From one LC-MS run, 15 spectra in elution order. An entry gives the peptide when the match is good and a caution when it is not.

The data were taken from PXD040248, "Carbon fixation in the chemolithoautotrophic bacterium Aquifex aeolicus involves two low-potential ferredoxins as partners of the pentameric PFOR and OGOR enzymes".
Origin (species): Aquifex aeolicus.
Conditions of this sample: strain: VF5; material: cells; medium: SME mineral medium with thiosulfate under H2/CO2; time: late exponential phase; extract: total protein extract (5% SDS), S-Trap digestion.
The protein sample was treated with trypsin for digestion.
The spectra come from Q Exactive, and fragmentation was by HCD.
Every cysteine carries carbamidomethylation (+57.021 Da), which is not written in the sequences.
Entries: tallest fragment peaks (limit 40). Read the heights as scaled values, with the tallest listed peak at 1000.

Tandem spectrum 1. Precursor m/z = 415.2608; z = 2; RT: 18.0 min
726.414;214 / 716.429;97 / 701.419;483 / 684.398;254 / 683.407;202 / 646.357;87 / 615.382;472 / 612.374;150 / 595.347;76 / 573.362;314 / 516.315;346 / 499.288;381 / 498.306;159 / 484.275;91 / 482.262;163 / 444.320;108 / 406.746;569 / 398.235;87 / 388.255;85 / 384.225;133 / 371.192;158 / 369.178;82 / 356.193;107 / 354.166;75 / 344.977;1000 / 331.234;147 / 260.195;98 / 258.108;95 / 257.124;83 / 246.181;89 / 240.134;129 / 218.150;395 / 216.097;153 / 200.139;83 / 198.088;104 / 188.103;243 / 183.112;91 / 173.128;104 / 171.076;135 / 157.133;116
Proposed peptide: KQELLAK
Reliability: very strong
Also possible: none close
Explained peaks: parent-NH3(2+) at 406.746; y6 at 701.419; y2 at 218.150; b4 at 499.288; y5 at 573.362; y6-NH3 at 684.398; b6 at 683.407; b4-NH3 at 482.262; int(QEL) at 371.192; b5 at 612.374; y3 at 331.234; b2-NH3 at 240.134; y4 at 444.320; int(QE) at 258.108; int(QELL) at 484.275; y2-H2O at 200.139; b3-NH3 at 369.178; b5-NH3 at 595.347

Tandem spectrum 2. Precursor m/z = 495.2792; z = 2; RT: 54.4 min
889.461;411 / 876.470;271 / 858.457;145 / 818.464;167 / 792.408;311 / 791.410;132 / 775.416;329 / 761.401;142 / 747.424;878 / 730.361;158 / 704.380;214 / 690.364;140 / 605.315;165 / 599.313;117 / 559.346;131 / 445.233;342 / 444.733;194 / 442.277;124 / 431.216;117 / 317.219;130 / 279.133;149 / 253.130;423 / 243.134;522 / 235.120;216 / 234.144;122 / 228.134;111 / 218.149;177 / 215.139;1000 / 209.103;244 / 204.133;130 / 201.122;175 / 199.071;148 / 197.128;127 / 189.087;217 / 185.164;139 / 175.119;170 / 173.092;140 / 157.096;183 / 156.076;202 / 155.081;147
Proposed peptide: LESTLEVAK
Reliability: very strong
Also possible: none close
Explained peaks: a2 at 215.139; y7 at 747.424; b2 at 243.134; y8 at 876.470; y2 at 218.149; y2-NH3 at 201.122; y8-H2O at 858.457; y5 at 559.346; y3 at 317.219; b4 at 431.216

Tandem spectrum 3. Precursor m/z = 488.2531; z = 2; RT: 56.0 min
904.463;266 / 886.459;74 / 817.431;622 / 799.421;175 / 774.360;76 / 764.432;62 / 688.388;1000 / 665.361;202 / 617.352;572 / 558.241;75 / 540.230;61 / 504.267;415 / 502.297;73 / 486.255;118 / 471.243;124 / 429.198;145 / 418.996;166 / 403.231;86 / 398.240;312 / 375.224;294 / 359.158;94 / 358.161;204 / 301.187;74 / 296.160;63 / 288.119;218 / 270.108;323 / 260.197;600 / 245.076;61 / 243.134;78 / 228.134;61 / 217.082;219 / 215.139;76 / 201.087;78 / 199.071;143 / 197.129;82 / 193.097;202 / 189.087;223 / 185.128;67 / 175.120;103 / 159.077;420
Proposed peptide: ASEALEDLK
Reliability: very strong
Also possible: none close
Explained peaks: y6 at 688.388; y7 at 817.431; y2 at 260.197; y5 at 617.352; b2 at 159.077; y4 at 504.267; b3-H2O at 270.108; y3 at 375.224; y8 at 904.463; int(SE-CO) at 189.087; int(SE) at 217.082; b3 at 288.119; int(LED) at 358.161; y7-H2O at 799.421; int(ALED) at 429.198; int(SE-H2O) at 199.071; int(LEDL) at 471.243; y4-H2O at 486.255; b4 at 359.158; int(LE) at 243.134; int(EA) at 201.087; int(LE-CO) at 215.139; y8-H2O at 886.459; int(AL) at 185.128; int(ED) at 245.076

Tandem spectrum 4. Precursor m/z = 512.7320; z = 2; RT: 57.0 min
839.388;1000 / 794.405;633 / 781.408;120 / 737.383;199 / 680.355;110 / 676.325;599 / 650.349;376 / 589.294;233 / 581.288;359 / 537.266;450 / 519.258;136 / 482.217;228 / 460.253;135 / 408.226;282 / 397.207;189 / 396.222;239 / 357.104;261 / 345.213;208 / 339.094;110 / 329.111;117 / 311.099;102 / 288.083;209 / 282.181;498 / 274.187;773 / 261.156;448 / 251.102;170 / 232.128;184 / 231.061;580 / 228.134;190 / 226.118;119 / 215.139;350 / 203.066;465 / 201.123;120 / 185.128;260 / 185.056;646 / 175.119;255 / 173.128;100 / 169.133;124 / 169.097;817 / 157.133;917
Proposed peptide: DDGSIEFNK
Reliability: very strong
Also possible: none close
Explained peaks: y7 at 794.405; b2 at 231.061; a2 at 203.066; y4 at 537.266; y2 at 261.156; y5 at 650.349; y3 at 408.226; b4-H2O at 357.104; b3 at 288.083; y6 at 737.383; y4-H2O at 519.258

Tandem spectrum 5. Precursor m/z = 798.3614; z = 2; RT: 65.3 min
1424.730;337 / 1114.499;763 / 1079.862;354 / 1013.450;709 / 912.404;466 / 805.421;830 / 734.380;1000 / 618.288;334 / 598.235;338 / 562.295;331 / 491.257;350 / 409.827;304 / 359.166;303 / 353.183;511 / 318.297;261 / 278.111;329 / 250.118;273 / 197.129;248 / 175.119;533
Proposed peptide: [Gln->pyro-Glu]-QIQETTSDYDREK
Reliability: strong
Also possible: none close
Explained peaks: y9 at 1114.499; y8 at 1013.450; b3 at 353.183; y7 at 912.404; a2 at 197.129

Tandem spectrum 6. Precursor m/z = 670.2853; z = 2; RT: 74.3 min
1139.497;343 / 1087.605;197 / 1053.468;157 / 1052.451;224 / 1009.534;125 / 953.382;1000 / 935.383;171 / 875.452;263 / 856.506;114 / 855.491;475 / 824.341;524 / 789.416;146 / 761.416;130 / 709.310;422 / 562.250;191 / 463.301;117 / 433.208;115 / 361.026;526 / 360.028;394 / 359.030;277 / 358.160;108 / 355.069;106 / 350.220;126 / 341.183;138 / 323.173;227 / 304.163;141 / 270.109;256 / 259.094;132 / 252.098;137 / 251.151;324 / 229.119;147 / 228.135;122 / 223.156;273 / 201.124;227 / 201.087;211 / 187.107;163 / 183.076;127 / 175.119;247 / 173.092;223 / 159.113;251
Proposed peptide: EASVEDFEEER
Reliability: very strong
Also possible: none close
Explained peaks: y7 at 953.382; y6 at 824.341; y5 at 709.310; y9 at 1139.497; b3-H2O at 270.109; int(SV-CO) at 159.113; y1 at 175.119; int(VE-CO) at 201.124; y8 at 1052.451; a2 at 173.092; b2 at 201.087; y4 at 562.250; y7-H2O at 935.383; int(SV) at 187.107; int(VE) at 229.119; y2 at 304.163; int(EE) at 259.094; b2-H2O at 183.076; y3 at 433.208

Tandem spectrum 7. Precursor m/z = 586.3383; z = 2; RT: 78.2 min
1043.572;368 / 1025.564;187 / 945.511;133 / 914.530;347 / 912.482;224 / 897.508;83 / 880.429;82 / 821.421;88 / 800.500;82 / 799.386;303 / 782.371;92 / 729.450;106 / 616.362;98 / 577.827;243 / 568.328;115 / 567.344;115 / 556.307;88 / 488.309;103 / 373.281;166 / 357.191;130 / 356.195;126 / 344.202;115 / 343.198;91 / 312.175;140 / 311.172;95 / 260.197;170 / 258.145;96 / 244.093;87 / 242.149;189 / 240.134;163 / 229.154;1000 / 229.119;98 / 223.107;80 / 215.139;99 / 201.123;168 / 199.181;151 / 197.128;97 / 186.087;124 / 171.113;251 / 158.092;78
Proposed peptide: KENALQDLIK
Reliability: very strong
Also possible: none close
Explained peaks: y9 at 1043.572; y8 at 914.530; b7 at 799.386; parent-NH3(2+) at 577.827; b8 at 912.482; int(LQ) at 242.149; b9 at 1025.564; y2 at 260.197; int(DL-CO) at 201.123; y3 at 373.281; b2-H2O at 240.134; int(NA) at 186.087; y6 at 729.450; y4 at 488.309; int(DL) at 229.119; y5 at 616.362; b2 at 258.145; b7-NH3 at 782.371; b5 at 556.307; int(EN) at 244.093; y8-NH3 at 897.508; int(NA-CO) at 158.092

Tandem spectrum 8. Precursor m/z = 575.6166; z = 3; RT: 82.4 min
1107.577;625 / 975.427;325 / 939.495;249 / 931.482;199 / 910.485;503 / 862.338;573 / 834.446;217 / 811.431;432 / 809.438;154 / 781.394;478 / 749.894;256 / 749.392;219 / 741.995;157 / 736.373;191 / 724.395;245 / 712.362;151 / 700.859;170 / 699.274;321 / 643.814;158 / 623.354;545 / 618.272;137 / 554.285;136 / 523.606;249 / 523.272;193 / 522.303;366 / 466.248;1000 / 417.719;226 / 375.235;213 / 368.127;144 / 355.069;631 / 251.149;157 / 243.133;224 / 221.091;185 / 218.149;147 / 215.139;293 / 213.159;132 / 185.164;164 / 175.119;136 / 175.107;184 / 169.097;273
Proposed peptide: YGM[Oxidation]IHPAQSTTFTVR
Reliability: very strong
Also possible: none close
Explained peaks: y10 at 1107.577; y5 at 623.354; y14(2+) at 781.394; y7 at 811.431; y4 at 522.303; y14-CH4SO(2+)+i at 749.894; y8 at 939.495; y6 at 724.395; y14-CH4SO(2+) at 749.392; y3 at 375.235; b2 at 221.091; b3 at 368.127; b5 at 618.272; parent-CH4SO(3+) at 554.285; y1 at 175.119

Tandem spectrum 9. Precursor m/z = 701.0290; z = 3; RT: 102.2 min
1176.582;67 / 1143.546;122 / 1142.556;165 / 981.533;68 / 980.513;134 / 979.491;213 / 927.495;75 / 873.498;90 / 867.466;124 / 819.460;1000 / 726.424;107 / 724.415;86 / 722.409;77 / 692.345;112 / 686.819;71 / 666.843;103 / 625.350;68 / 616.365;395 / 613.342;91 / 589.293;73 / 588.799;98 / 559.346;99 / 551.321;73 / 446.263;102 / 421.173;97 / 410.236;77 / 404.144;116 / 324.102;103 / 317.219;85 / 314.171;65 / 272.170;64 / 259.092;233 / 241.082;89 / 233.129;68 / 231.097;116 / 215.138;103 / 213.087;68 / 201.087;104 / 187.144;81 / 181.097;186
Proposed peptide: VLHFQVQSGDNM[Oxidation]IPTATVK
Reliability: weak
Also possible: none close
Explained peaks: y6 at 616.365; b9-NH3 at 979.491; b6 at 724.415; b12(2+) at 686.819; b5 at 625.350

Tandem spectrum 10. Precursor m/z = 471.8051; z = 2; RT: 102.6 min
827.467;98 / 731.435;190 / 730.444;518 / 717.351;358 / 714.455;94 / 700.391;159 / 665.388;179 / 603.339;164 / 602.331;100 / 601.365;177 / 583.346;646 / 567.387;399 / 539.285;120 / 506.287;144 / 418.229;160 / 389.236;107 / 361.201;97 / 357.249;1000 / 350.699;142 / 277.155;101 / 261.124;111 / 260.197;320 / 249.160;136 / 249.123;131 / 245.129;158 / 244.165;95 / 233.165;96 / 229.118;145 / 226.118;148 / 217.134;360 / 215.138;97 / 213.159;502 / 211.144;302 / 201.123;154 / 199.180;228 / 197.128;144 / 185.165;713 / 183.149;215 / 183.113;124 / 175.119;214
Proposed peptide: VLYPIPLK
Reliability: strong
Also possible: none close
Explained peaks: y3 at 357.249; a2 at 185.165; y6 at 730.444; b2 at 213.159; y5 at 567.387; y2 at 260.197

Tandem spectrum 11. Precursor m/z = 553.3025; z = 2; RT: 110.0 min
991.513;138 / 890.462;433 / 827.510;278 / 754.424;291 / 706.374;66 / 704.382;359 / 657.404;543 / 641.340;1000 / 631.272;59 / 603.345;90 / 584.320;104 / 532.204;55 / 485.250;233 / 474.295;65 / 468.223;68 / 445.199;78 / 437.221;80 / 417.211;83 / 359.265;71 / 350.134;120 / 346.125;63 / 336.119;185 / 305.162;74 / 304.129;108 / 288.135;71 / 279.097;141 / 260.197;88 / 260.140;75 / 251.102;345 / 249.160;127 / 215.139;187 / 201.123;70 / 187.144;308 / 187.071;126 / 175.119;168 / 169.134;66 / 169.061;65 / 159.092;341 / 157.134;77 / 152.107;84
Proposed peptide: LTWTEDVLK as its M+1 isotope
Reliability: strong
Also possible: none close
Explained peaks: y7 at 890.462; y6 at 704.382; W immonium at 159.092; a2 at 187.144; b2 at 215.139; y8 at 991.513; y2 at 260.197; y7-NH3(2+) at 437.221; y3 at 359.265; y4 at 474.295; int(TED) at 346.125; int(WTED) at 532.204
Likely interfering peptide: EGYIGVYFR [z=2] - y1 at 175.119; b2 at 187.071; b3 at 350.134; y3 at 485.250; y4 at 584.320; y5 at 641.340; y6 at 754.424

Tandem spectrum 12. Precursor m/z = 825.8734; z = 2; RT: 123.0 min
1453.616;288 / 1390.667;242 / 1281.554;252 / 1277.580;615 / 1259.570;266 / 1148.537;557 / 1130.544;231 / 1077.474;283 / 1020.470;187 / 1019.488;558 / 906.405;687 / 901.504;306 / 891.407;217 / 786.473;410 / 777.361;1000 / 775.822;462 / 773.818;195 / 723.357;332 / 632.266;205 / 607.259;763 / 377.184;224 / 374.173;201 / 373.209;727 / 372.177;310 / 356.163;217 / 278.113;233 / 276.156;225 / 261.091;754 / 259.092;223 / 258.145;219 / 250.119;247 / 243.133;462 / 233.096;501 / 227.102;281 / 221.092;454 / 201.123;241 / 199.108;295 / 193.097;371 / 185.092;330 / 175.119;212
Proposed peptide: EMIEELEGISEDEK
Reliability: very strong
Also possible: none close
Explained peaks: y7 at 777.361; y5 at 607.259; b2 at 261.091; y8 at 906.405; y11 at 1277.580; y9 at 1019.488; y10 at 1148.537; a2 at 233.096; int(IE) at 243.133; int(IEE) at 372.177; y11-H2O at 1259.570; y12 at 1390.667; int(IS) at 201.123; y2 at 276.156; int(EE) at 259.092; y2-H2O at 258.145; b3-H2O at 356.163; b5 at 632.266; b3 at 374.173

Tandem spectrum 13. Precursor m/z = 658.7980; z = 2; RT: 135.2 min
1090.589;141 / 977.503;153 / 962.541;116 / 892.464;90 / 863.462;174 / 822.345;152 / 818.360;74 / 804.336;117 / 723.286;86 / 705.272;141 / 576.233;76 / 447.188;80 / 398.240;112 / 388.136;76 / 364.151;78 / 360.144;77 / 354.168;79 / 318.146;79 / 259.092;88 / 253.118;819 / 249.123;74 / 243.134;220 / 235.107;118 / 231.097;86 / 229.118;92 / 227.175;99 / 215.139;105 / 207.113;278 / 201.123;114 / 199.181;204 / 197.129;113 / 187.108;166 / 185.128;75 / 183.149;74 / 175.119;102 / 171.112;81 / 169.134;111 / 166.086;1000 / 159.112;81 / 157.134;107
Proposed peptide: VSFTEEELESF
Reliability: strong
Also possible: none close
Explained peaks: y1 at 166.086; y2 at 253.118; int(EL) at 243.134; b2 at 187.108; b7 at 822.345; y2-H2O at 235.107; b7-H2O at 804.336; int(EL-CO) at 215.139; int(EE) at 259.092; int(TE) at 231.097; a2 at 159.112; y3-H2O at 364.151; int(EEE) at 388.136; int(FT) at 249.123

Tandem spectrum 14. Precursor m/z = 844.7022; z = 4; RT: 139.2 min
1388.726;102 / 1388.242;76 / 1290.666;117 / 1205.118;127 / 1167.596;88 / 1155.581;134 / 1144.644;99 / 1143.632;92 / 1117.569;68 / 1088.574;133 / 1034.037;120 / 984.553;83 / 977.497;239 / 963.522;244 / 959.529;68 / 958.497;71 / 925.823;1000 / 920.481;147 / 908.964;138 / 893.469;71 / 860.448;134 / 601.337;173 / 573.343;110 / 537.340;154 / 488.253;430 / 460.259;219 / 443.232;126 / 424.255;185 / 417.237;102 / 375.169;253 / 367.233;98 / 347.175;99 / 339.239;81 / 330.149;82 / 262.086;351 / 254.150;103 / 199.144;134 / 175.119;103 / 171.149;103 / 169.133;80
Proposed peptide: GGM[Oxidation]LLIPVGIVNELHEPPTFPTVDRPYLER
Reliability: strong
Also possible: none close
Explained peaks: y24(3+) at 925.823; b5 at 488.253; b3 at 262.086; b4 at 375.169; y25(3+) at 963.522; y16(2+) at 977.497; a5 at 460.259; b5-CH4SO at 424.255; b6 at 601.337; b6-CH4SO at 537.340; y15(2+) at 908.964; y22(3+) at 860.448; y19(2+) at 1155.581; y20(2+) at 1205.118; int(PPTF) at 443.232; y17(2+) at 1034.037; a6 at 573.343; int(PVG) at 254.150; y1 at 175.119; y6(2+) at 417.237; a4 at 347.175; int(IPVG) at 367.233; y24(2+) at 1388.242

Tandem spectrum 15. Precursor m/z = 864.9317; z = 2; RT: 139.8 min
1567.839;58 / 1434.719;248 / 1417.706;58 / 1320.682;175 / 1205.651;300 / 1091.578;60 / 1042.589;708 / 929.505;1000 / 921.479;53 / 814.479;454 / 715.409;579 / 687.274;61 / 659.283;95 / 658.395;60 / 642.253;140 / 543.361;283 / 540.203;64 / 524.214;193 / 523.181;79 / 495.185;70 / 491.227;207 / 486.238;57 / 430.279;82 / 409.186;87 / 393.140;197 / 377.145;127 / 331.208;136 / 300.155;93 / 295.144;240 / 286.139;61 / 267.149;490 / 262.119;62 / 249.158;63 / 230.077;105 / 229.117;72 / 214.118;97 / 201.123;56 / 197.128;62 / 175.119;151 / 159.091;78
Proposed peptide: FFNDYIDVGDIVGVR
Reliability: very strong
Also possible: none close
Explained peaks: y9 at 929.505; y10 at 1042.589; y7 at 715.409; a2 at 267.149; y8 at 814.479; y11 at 1205.651; y5 at 543.361; y13 at 1434.719; b2 at 295.144; int(NDY) at 393.140; b4 at 524.214; y12 at 1320.682; y1 at 175.119; y3 at 331.208; int(FND) at 377.145; int(ND) at 230.077; a5 at 659.283; b3 at 409.186; y4 at 430.279; int(ID) at 229.117; int(FN) at 262.119; int(GDI) at 286.139; b5 at 687.274; y13-NH3 at 1417.706; int(ID-CO) at 201.123